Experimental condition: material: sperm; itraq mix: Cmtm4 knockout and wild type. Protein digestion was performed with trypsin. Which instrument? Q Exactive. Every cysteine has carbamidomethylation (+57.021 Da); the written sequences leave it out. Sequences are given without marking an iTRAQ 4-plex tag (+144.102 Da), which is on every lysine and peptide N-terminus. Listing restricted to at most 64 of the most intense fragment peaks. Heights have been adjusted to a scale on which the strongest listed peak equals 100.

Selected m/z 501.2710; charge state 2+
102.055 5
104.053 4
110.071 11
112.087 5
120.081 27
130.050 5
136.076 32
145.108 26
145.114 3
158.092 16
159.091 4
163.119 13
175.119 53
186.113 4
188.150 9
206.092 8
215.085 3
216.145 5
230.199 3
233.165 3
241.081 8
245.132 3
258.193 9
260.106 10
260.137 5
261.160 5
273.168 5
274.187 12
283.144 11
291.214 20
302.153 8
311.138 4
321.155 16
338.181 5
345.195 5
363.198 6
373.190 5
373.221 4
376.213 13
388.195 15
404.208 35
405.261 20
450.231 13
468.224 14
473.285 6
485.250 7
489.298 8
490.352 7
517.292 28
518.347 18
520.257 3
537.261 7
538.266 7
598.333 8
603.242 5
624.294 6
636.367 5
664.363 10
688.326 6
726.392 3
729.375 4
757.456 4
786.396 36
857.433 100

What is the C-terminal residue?
Residue: arginine (R).

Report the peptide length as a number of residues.
7 residues long.

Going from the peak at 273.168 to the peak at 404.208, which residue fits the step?
With a residue mass of 131.040, methionine (M) matches the gap of 131.040.

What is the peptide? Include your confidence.
1. AGMIFYR (0.99)

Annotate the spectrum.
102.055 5 n/a
104.053 4 imm M
110.071 11 n/a
112.087 5 imm R-NH3
120.081 27 imm F
130.050 5 n/a
136.076 32 imm Y
145.108 26 tag ion
145.114 3 n/a
158.092 16 y1-NH3
159.091 4 n/a
163.119 13 n/a
175.119 53 y1
186.113 4 n/a
188.150 9 a1
206.092 8 n/a
215.085 3 n/a
216.145 5 b1
230.199 3 n/a
233.165 3 internal-IF-CO
241.081 8 n/a
245.132 3 internal-MI
258.193 9 n/a
260.106 10 n/a
260.137 5 n/a
261.160 5 internal-IF
273.168 5 b2
274.187 12 n/a
283.144 11 internal-FY-CO
291.214 20 n/a
302.153 8 internal-GMI
311.138 4 internal-FY
321.155 16 y2-NH3
338.181 5 y2
345.195 5 n/a
363.198 6 n/a
373.190 5 n/a
373.221 4 n/a
376.213 13 a3
388.195 15 n/a
404.208 35 b3
405.261 20 n/a
450.231 13 n/a
468.224 14 y3-NH3
473.285 6 n/a
485.250 7 y3
489.298 8 a4
490.352 7 n/a
517.292 28 b4
518.347 18 n/a
520.257 3 n/a
537.261 7 n/a
538.266 7 n/a
598.333 8 y4
603.242 5 n/a
624.294 6 n/a
636.367 5 a5
664.363 10 b5
688.326 6 n/a
726.392 3 n/a
729.375 4 y5
757.456 4 n/a
786.396 36 y6
857.433 100 n/a

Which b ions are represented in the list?
b1, b2, b3, b4 and b5.